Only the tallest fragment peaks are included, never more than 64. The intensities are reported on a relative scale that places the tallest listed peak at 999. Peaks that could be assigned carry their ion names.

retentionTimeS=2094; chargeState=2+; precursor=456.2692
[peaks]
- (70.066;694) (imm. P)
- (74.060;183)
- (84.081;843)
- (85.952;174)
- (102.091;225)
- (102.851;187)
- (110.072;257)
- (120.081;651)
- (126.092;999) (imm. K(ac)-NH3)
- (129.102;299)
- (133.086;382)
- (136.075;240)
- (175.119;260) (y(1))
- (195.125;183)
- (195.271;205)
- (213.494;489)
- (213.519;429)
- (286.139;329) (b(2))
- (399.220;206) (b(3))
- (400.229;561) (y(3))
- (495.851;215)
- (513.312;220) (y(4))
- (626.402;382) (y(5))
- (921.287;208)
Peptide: DK(ac)LLPQR [98%]
Modifications: acetylation on K2; Molecular formula: C40H70N12O12; Monoisotopic mass: 910.5236 Da; Mass error: +0.3 ppm; Precursor neutral mass: 910.524 Da; Termini: one end was not made by the enzyme; Residues the ladder does not order: D1-K2, P5-Q6

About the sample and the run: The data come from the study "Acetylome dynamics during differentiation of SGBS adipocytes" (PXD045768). Species: Homo sapiens. Conditions of this sample: strain: SGBS; material: differentiating adipocytes (cells); treatment: adipogenic differentiation; extract: acetyl-lysine immunoaffinity enriched peptides. The proteins underwent trypsin digestion. The spectra were recorded on Q Exactive HF.